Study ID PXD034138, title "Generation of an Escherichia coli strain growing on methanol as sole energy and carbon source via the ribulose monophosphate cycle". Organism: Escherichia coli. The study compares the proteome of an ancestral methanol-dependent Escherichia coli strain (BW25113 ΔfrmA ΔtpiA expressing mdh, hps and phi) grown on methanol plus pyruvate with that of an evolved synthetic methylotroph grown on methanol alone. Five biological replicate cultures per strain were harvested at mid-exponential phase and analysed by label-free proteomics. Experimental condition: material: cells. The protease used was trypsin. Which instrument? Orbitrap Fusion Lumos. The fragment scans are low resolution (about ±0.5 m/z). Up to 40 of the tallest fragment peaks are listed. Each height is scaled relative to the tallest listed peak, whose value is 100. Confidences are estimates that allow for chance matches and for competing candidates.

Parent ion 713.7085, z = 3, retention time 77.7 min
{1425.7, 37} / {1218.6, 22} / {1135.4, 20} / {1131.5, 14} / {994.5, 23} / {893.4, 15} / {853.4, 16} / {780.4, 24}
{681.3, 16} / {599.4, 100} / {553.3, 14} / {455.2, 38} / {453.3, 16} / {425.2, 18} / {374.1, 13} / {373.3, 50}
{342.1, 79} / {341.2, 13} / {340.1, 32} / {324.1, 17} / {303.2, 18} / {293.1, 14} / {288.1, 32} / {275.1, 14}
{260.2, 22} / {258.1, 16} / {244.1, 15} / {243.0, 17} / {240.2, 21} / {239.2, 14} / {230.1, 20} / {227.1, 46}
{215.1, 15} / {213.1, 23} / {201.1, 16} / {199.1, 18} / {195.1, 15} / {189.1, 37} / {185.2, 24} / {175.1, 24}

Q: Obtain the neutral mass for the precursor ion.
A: A neutral mass of 2138.104 Da follows from (m/z − 1.00728) × 3.

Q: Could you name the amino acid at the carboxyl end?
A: Residue: arginine (R).

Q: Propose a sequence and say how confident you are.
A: MGVITQYQSHTLVQHIQR
Probability: 99%
Runners-up: -

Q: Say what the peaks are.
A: y1 at 175.1; b2 at 189.1; b4^2 at 201.1; a3 at 260.2; b3 at 288.1; y2 at 303.2; y4 at 553.3; y5 at 681.3; y6 at 780.4; b15-18^2 at 853.4; a8 or y7 at 893.4; y8 at 994.5; y9 at 1131.5; y10 at 1218.6

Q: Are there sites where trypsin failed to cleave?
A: Missed cleavages: none.